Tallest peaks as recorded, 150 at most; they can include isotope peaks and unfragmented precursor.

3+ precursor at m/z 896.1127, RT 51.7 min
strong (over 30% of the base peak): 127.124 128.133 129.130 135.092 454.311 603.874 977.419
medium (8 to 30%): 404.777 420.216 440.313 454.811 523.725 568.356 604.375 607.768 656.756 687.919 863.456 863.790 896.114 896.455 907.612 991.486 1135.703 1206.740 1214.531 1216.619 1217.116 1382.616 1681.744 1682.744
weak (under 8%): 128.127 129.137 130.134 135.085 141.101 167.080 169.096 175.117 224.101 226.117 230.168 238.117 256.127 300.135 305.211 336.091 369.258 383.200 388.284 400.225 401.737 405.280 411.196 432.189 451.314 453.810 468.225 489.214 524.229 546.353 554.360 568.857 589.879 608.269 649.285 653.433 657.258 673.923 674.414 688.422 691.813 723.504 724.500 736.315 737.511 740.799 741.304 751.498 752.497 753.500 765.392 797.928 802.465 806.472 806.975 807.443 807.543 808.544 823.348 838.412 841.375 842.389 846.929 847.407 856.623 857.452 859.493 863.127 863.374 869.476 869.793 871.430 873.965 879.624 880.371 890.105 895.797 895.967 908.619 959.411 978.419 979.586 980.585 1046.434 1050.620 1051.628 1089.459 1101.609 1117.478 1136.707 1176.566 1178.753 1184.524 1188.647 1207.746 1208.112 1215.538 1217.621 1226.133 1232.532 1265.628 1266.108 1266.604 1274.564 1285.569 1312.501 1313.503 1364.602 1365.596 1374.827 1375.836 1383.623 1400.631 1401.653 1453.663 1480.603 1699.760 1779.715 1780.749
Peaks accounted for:
ion	m/z
reporter ion	127.12
reporter ion	128.13
reporter ion	128.13
reporter ion	129.13
reporter ion	129.14
reporter ion	130.13
internal AP-CO	141.10
internal AP	169.10
y1	175.12
internal PMA	300.14
whole tag	305.21
internal PAS[+79.9663]	336.09
b1 2+	369.26
b2 2+	404.78
b2 2+ 13C	405.28
y4	420.22
b3 2+	454.31
b3 2+ 13C	454.81
internal PMAPA	468.23
y10 2+	489.21
y11-H3PO4 2+	523.73
y11-H3PO4 2+ 13C	524.23
b5 2+	568.36
b5 2+ 13C	568.86
b6 2+	603.87
b6 2+ 13C	604.38
y13-H3PO4 2+	607.77
y13-H3PO4 2+ 13C	608.27
y6	649.29
y13 2+	656.76
y13 2+ 13C	657.26
b8 2+	687.92
b8 2+ 13C	688.42
y15-H3PO4 2+	691.81
y7	736.32
b1	737.51
y15 2+	740.80
y15 2+ 13C	741.30
b11-H3PO4 2+	806.47
b11-H3PO4 2+ 13C	806.98
b2	808.54
y8	823.35
y18-H3PO4 2+	841.38
precursor-H3PO4 3+	863.46
precursor-H3PO4 3+ 13C	863.79
a3	879.62
y9	880.37
precursor-H2O 3+	890.11
precursor 3+	896.11
precursor 3+ 13C	896.46
b3	907.61
b3 13C	908.62
y10-H2O	959.41
y10	977.42
y10 13C	978.42
y11-H3PO4	1046.43
y12-H3PO4	1117.48
b5	1135.70
b5 13C	1136.71
a6	1178.75
b6	1206.74
b6 13C	1207.75
y13-H3PO4	1214.53
y13-H3PO4 13C	1215.54
y14-H3PO4	1285.57
y13	1312.50
y13 13C	1313.50
b8	1374.83
b8 13C	1375.84
y15-H3PO4	1382.62
y15-H3PO4 13C	1383.62
y16-H3PO4	1453.66
y15	1480.60
y18-H3PO4	1681.74
y18-H3PO4 13C	1682.74
y18	1779.72
Matches: {"[+304.2071]-K[+304.2071]AVPMAPAPAS[+79.9663]PGSSNDSSAR": "99%"}
Modifications: a TMTpro tag on the N-terminus, a TMTpro tag on K1 and phosphorylation on S11; Chemical formula: C98[13C]14H187N28[15N]4O39PS; Bond coverage: 13 of 20; Protein: Microtubule-associated protein 1S (MAP1S, Q66K74); Protein positions: 749-769

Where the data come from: Species listed for the study: Homo sapiens and Bos taurus. Recorded for this sample: strain: Expi293; material: cell line tryptic peptides; treatment: pooled quench conditions; extract: phosphopeptide enriched (Zr IMAC); pooled channels: Tris, hydroxylamine, methylamine quench. Digestion was done with trypsin. The instrument was Orbitrap Ascend, and the fragmentation method was HCD.